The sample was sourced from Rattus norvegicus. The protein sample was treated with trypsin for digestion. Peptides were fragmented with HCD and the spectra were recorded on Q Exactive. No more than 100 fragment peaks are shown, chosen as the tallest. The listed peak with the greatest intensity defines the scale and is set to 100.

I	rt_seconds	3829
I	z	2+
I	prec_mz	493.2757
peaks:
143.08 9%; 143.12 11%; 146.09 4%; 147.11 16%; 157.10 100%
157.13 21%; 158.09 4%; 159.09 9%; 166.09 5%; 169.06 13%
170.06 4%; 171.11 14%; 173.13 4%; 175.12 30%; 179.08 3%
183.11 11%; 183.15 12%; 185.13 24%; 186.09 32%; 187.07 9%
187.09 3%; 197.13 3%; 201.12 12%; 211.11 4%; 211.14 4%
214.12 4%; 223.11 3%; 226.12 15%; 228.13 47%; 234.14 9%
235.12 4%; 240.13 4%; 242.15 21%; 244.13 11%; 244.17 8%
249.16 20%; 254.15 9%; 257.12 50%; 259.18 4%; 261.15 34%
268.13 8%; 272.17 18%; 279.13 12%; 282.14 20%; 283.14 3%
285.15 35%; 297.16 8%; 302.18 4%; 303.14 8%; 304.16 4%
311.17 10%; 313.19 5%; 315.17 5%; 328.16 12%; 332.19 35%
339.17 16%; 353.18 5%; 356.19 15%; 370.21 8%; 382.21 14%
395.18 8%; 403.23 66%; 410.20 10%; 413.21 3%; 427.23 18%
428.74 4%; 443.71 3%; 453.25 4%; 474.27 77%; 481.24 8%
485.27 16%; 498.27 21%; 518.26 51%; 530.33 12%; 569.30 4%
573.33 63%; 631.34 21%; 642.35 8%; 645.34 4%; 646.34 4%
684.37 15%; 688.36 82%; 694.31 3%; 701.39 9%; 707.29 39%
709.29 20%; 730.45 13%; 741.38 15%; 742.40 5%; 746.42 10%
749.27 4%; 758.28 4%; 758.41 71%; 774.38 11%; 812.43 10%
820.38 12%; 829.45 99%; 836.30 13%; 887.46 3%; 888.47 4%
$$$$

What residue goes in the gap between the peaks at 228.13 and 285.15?
The separation is 57.02, consistent with glycine (G) at residue mass 57.02.

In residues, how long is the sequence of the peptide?
It contains 10 residues.

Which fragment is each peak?
147.11 -> y1+ +K; 261.15 -> y2+ +N; 332.19 -> y3+ +A; 403.23 -> y4+ +A; 474.27 -> y5+ +A; 573.33 -> y6+ +V; 701.39 -> y7+ +Q; 758.41 -> y8+ +G; 829.45 -> y9+ +A; 157.10 -> b1+ +[+43.0058]-I; 228.13 -> b2+ +A; 285.15 -> b3+ +G; 413.21 -> b4+ +Q; 244.13 -> y2-NH3+; 315.17 -> y3-NH3+; 684.37 -> y7-NH3+; 741.38 -> y8-NH3+; 812.43 -> y9-NH3+; 143.08 -> int. AA; 143.12 -> int. VA-CO; 158.09 -> int. GQ-CO; 171.11 -> int. VA; 186.09 -> int. GQ; 214.12 -> int. AAA; 242.15 -> int. VAA; 257.12 -> int. AGQ; 313.19 -> int. VAAA; 328.16 -> int. AAAN; 356.19 -> int. AGQV; 370.21 -> int. QVAA; 187.09 -> int. GQ isotope

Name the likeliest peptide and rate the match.
[+43.0058]-IAGQVAAANK [0.90]

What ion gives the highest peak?
The identity of the m/z 157.10 peak is b1+: the first residue (I), charge 1+.

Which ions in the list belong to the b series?
b1, b2, b3 and b4.